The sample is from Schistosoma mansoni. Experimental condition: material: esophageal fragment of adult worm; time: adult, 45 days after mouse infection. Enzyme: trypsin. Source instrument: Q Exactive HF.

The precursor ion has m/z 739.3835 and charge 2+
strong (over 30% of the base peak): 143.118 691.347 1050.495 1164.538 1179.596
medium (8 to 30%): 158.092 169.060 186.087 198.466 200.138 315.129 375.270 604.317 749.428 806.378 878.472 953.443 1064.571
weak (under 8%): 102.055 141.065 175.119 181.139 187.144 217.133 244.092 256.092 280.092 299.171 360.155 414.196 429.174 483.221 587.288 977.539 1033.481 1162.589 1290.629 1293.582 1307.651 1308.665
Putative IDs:
#1 [Carbamidomethyl]-LQDSVEAYQLVR, highly likely
Modified residues: carbamidomethylation on the N-terminus
Chemical formula: C64H104N18O22
Matched intensity: 36%
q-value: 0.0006
From protein: Spectrin alpha chain (A0A5K4F8H0)
Organism: Schistosoma mansoni
Precursor neutral mass: 1476.752 Da
Fragment matches: imm E (102.055); a(1) (143.118); y(1)-NH3 (158.092); y(1) (175.119); b(2) (299.171); b(3) (414.196); b(4)-H2O (483.221); y(6) (749.428); y(7) (878.472); y(8) (977.539); y(9) (1064.571); y(10) (1179.596); y(11)-NH3 (1290.629); y(11) (1307.651)